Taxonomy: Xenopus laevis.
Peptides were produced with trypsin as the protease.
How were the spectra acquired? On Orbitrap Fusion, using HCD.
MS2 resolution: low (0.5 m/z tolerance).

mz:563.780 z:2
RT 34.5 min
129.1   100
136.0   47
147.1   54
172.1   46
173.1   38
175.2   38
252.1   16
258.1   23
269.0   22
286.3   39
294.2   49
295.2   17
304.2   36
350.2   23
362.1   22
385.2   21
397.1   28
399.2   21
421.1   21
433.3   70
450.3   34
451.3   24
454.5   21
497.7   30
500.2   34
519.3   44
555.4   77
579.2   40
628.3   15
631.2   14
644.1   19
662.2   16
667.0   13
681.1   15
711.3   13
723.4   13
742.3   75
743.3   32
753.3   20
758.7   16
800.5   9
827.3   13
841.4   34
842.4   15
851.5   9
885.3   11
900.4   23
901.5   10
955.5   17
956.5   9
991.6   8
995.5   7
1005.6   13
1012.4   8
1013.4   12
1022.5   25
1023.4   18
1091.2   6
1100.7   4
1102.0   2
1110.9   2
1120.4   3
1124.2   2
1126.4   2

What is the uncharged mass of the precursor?
In daltons, 1125.545, from (m/z − 1.00728) × 2.

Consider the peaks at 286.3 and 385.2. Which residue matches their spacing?
Gap of 98.9 observed, consistent with residue mass 99.1 for valine (V).

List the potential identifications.
NGNVYEGVFK
Confidence in the match: high

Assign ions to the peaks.
y1-H2O 129.1, Y immonium 136.0, y1 147.1, b2 172.1, a3 258.1, b3-NH3 269.0, b3 286.3, y2 294.2, b4 385.2, y4 450.3, y5 579.2, y6 742.3, y6 isotope 743.3, y7 841.4, y7 isotope 842.4, y8 955.5, y8 isotope 956.5, y9-NH3 995.5, y9 1012.4

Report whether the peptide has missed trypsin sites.
Missed cleavages: none.